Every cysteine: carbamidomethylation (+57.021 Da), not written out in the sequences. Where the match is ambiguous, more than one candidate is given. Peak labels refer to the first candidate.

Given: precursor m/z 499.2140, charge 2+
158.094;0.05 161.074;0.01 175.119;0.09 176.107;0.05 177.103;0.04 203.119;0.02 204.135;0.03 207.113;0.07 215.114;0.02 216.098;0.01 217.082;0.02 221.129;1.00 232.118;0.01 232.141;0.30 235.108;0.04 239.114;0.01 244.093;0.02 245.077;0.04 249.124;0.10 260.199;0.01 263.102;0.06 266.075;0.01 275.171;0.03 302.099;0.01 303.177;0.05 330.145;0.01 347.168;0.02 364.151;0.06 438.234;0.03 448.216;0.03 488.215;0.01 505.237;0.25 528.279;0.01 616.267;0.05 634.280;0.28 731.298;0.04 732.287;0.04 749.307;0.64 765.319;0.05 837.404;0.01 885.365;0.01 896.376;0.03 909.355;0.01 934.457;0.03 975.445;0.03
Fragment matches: none
Peptide: no confident match

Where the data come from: Enzymatic digestion was performed using trypsin. Note that the instrument was Q Exactive.